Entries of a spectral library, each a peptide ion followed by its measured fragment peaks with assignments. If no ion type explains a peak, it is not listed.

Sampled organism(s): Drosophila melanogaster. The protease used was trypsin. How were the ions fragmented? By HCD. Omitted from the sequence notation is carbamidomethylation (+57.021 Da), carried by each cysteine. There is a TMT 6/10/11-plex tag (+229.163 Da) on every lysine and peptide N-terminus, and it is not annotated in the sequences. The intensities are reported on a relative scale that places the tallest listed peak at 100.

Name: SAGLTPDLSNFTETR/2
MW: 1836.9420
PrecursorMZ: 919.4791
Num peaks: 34
112.087 10 imm. R-NH3
120.081 20 imm. F
158.092 19 y(1)-NH3
175.119 53 y(1)
185.092 11 internal-PD-CO
199.107 7 internal-TP
201.124 10 internal-LS
202.082 11 internal-SN
213.087 61 internal-PD
230.170 100 whole tag
231.098 11 internal-TE
234.123 10 internal-NF-CO
259.140 10 y(2)-NH3
262.118 8 internal-NF
276.167 50 y(2)
289.207 32 a(1)
314.134 11 internal-TPD
317.202 51 b(1)
326.171 18 internal-PDL
349.151 10 internal-SNF
360.244 25 a(2)
388.239 27 b(2)
413.202 7 internal-PDLS
445.261 65 b(3)
492.209 9 internal-NFTE
530.350 39 a(4)
558.345 41 b(4)
631.397 8 a(5)
659.394 37 b(5)
674.315 9 internal-PDLSNF
750.343 8 y(6)-NH3
871.472 36 b(7)
967.486 32 y(8)
1179.562 11 y(10)
Match probability: 99%

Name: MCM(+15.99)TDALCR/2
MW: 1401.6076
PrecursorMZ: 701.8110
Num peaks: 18
112.087 13 imm. R-NH3
133.043 14 imm. C(cam)
158.093 16 y(1)-NH3
175.119 49 y(1)
230.171 94 whole tag
318.124 22 y(2)-NH3
333.216 16 a(1)
361.212 15 b(1)
493.249 16 a(2)
519.272 70 y(4)
521.244 10 b(2)
634.299 20 y(5)
669.814 100 precursor-CH4SO^2
818.387 9 y(7)-CH4SO
820.357 57 b(5)-CH4SO
891.392 34 b(6)-CH4SO
978.417 15 y(8)-CH4SO
1004.478 12 b(7)-CH4SO
Match probability: 99%